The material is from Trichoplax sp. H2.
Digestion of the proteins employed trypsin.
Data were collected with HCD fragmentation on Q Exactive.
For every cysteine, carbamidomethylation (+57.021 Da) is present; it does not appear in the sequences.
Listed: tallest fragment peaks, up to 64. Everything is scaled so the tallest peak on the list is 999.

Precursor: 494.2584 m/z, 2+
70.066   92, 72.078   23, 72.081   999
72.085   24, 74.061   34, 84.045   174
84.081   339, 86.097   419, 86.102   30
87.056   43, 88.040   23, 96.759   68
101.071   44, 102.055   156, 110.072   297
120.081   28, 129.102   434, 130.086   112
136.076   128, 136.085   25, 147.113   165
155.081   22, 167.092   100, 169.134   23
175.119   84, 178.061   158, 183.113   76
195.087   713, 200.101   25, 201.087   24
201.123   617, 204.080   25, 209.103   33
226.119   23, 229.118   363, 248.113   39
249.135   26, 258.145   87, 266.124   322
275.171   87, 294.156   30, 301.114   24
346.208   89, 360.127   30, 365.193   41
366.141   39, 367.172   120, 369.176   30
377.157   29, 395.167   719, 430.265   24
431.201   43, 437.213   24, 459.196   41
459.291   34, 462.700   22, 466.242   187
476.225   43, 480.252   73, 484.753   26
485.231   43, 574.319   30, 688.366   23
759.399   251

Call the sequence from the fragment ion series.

For the precursor at m/z 494.2584 in charge state 2+, the neutral mass is 986.502 Da.

y series, read from the C-terminus, starting from water plus a proton (19.018):
y1 147.113: +128.095 = K
y2 275.171: +128.058 = Q
y3 346.208: +71.037 = A
y4 459.291: +113.083 = L/I
y5 574.319: +115.028 = D
y6 688.366: +114.047 = N
y7 759.399: +71.033 = A
Interval from the last y ion to the full peptide (MH+): 228.11 = a gap that may be D + L/I, or E + V, or M + P (this step gives no order)

From these steps alone: [228.11]ANDLAQK. Mass does not tell L from I, so L stands for either.

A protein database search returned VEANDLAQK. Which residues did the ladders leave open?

- VE: calculated 228.111, observed 228.11
Peptide mass: 986.503 Da (calculated).

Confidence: 0.99
Assignments: V immonium (72.081); E-H2O immonium (84.045); K-NH3 immonium (84.081); L/I immonium (86.097); N immonium (87.056); D immonium (88.040); Q immonium (101.071); E immonium (102.055); y1-H2O (129.102); y1-NH3 (130.086); y1 (147.113); a2 (201.123); b2 (229.118); y2-NH3 (258.145); y2 (275.171); int(AND) (301.114); y3 (346.208); y4 (459.291); y5 (574.319); y6 (688.366); y7 (759.399)